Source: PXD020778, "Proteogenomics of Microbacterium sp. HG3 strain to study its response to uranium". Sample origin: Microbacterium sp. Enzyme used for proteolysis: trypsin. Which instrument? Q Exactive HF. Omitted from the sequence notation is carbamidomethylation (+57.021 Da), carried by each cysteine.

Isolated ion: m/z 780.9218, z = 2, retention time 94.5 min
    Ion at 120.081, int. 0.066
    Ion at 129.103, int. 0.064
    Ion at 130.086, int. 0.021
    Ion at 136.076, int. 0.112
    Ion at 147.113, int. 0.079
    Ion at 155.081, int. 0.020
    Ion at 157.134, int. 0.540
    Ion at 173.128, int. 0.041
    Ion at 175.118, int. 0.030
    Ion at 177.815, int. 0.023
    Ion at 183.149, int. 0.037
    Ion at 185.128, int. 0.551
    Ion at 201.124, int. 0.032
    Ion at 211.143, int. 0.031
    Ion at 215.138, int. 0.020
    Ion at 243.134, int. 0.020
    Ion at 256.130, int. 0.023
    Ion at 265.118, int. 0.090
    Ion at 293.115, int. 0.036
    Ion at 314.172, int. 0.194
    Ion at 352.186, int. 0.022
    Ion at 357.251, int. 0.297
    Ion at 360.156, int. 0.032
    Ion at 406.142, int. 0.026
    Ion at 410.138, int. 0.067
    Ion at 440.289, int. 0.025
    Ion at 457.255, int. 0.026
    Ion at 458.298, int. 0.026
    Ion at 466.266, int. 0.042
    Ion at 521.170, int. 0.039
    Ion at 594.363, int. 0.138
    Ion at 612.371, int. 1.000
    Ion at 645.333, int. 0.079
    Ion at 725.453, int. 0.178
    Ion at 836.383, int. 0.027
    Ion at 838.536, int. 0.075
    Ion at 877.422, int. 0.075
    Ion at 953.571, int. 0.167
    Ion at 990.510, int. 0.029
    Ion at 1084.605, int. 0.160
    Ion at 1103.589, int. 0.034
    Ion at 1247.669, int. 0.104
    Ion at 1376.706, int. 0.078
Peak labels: 147.11 y1+ +K | 357.25 y3+ +PL | 458.30 y4+ +T | 612.37 y6+ +PG | 725.45 y7+ +I | 838.54 y8+ +L | 953.57 y9+ +D | 1084.61 y10+ +M | 1247.67 y11+ +Y | 1376.71 y12+ +E | 185.13 b2+ +AL | 314.17 b3+ +E | 836.38 b7+ | 129.10 y1-H2O+ | 130.09 y1-NH3+ | 440.29 y4-H2O+ | 594.36 y6-H2O+ | 157.13 a2+ | 155.08 PG internal | 183.15 IP-CO internal | 211.14 IP internal | 215.14 LE-CO internal | 243.13 LE internal | 256.13 PGT internal | 265.12 EY-CO internal | 293.12 EY internal | 360.16 MDL internal | 410.14 YMD internal | 466.27 PGTPL internal | 136.08 Y immonium
Best hit: ALEYMDLIPGTPLK [0.99]
Mods: none | Formula: C72H117N15O21S | Monoisotopic mass: 1559.8269 Da | Precursor error: +1.4 ppm | Intensity explained: 89% | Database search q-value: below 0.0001 | Neutral mass: 1559.829 Da | Order not fixed by the main ion series: A1-L2, P9-G10, P12-L13